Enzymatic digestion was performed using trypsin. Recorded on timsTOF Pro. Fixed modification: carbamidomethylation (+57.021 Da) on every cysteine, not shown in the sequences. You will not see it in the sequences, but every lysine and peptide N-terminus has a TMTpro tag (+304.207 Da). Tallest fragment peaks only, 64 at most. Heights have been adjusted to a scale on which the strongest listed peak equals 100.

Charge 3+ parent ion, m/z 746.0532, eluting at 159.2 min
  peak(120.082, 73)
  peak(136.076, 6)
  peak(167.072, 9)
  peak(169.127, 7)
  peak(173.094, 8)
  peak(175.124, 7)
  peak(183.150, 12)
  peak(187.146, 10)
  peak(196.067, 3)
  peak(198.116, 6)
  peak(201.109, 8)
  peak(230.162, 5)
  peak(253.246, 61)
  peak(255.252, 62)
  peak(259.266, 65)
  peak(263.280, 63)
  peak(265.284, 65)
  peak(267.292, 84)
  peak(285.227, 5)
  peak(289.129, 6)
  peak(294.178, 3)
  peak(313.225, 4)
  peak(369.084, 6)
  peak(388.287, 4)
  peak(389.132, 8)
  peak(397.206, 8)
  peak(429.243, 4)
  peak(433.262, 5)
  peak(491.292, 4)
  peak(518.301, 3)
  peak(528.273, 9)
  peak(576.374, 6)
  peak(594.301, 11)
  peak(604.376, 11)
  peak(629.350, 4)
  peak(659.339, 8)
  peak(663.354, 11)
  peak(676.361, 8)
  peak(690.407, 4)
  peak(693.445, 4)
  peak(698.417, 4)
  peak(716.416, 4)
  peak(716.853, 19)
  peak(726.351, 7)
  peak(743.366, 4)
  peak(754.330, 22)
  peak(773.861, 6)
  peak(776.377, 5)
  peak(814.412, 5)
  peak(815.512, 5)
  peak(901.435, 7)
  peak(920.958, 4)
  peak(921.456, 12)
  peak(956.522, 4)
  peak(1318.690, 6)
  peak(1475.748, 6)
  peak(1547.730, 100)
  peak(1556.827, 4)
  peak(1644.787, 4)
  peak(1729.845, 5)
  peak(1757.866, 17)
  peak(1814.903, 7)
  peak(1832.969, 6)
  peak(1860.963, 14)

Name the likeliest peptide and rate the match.
SSDCMKDDPLTLFV, almost certain

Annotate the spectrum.
immonium F: 120.082
b3: 594.301
b6++: 659.339
b7++: 716.853
b4: 754.330
b11-H2O++: 920.958
b11-NH3++: 921.456
b8: 1547.730
b9: 1644.787
b10: 1757.866